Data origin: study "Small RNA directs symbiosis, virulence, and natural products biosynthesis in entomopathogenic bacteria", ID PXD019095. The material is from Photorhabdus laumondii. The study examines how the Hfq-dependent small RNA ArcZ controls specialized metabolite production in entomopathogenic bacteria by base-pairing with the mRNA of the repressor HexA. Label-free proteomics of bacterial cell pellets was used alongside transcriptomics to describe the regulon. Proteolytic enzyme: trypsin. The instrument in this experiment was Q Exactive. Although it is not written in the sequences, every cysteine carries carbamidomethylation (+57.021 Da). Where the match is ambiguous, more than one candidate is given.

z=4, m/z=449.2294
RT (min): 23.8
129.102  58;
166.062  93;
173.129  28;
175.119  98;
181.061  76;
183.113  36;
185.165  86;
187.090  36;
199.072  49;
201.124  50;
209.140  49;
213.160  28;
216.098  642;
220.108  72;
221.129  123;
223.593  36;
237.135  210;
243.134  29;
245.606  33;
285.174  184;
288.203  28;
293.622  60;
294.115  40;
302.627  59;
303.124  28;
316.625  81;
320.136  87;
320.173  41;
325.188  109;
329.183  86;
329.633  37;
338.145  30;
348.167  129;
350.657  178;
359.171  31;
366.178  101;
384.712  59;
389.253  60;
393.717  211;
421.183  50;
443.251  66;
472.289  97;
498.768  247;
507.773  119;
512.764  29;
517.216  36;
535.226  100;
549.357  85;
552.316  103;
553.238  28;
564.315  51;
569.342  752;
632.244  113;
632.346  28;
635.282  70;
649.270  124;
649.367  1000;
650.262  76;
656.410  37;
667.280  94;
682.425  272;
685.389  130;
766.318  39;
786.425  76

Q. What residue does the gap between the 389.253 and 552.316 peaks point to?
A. The step is 163.063; tyrosine (Y) has residue mass 163.063 and matches it.

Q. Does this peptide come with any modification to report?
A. No, none to report.

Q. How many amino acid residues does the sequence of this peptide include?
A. It has 15 residues.

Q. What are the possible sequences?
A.
* EAHTNNLEVHPYTIR - almost certain

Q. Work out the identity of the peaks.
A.
  175.119 y1
  209.140 internal-VH-CO
  237.135 internal-VH
  243.134 internal-LE
  288.203 y2
  320.136 b3-H2O
  325.188 y5++
  338.145 b3
  348.167 internal-EVH-H2O
  366.178 internal-EVH
  384.712 y6-H2O++
  389.253 y3
  393.717 y6++
  421.183 b4-H2O
  443.251 y7++
  498.768 y8-H2O++
  507.773 y8++
  535.226 b5-H2O
  552.316 y4
  553.238 b5
  564.315 y9++
  632.346 y5-NH3
  649.270 b6-H2O
  649.367 y5
  650.262 b6-H2O isotope
  667.280 b6
  786.425 y6
Probable co-eluting peptide: SQLPPLSR, 2+, precursor 449.26. Ions: b2 216.098, b3 329.183, y4 472.289, y5 569.342, y6 682.425